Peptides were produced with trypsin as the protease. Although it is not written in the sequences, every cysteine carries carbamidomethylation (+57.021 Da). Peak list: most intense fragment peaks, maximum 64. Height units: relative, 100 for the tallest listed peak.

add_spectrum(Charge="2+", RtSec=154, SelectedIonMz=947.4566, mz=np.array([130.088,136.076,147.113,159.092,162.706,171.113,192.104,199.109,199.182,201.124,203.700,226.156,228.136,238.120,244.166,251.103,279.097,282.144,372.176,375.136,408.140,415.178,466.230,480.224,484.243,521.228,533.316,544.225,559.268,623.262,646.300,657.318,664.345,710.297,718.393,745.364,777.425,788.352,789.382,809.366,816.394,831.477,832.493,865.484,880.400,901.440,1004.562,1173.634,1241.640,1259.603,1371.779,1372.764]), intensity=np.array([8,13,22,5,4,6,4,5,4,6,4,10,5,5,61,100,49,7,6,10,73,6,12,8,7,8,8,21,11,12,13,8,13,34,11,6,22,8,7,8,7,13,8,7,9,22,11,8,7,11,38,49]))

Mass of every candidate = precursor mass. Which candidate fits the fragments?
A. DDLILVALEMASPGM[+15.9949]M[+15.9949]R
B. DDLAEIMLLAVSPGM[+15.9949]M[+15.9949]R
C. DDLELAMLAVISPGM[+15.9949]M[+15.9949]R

(B)

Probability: 0.95
Interpreted peaks: [(710.297, "y6"), (901.440, "b8"), (544.225, "b5"), (646.300, "y6-CH4SO"), (623.262, "y5"), (559.268, "y5-CH4SO"), (880.400, "y8"), (788.352, "b7"), (657.318, "b6"), (809.366, "y7"), (745.364, "y7-CH4SO"), (415.178, "b4")]